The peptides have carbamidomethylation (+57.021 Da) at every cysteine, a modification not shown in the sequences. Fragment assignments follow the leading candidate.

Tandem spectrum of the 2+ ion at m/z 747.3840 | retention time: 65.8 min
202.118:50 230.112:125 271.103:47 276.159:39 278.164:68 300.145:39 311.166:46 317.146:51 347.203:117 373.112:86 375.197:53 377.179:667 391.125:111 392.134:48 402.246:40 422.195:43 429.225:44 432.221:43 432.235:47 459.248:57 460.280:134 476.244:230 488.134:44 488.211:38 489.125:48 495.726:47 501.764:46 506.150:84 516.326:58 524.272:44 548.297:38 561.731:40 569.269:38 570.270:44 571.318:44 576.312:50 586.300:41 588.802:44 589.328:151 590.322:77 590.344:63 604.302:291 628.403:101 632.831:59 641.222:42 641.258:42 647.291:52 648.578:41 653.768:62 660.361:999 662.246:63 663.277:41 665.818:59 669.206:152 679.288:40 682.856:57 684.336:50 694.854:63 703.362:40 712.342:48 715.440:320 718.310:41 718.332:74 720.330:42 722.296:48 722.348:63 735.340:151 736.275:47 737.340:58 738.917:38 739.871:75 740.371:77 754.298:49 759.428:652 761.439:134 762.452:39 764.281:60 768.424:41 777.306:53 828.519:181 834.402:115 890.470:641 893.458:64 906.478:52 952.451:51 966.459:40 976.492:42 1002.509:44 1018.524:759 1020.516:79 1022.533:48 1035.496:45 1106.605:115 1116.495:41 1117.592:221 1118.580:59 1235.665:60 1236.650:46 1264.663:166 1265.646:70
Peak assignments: 276.159 -> y2 +TR, 347.203 -> y3 +A, 460.280 -> y4 +L, 589.328 -> y5 +E, 660.361 -> y6 +A, 759.428 -> y7 +V, 890.470 -> y8 +M, 1018.524 -> y9 +Q, 1117.592 -> y10 +V, 1264.663 -> y11 +F, 632.831 -> y11²⁺, 230.112 -> b2 +TQ, 377.179 -> b3 +F, 476.244 -> b4 +V, 604.302 -> b5 +Q, 735.340 -> b6 +M, 834.402 -> b7 +V, 571.318 -> y5-H2O, 586.300 -> b5-H2O, 718.310 -> b6-NH3, 202.118 -> a2, 576.312 -> a5, 375.197 -> int(QFV)
Sequence: TQFVQMVAELATR, probability 99%
PTMs: none; Molecular formula: C65H108N18O20S; Theoretical neutral mass: 1492.7708 Da; Precursor error: -11.6 ppm; Explained intensity: 55%; Bonds covered: 10 of 12; Order not shown by the fragments: T1-Q2, T12-R13

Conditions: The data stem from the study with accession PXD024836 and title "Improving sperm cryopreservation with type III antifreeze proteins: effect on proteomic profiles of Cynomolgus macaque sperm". Experimental condition: organism: Macaca fascicularis; material: sperm. Proteins were proteolysed with trypsin. Data acquired on timsTOF Pro.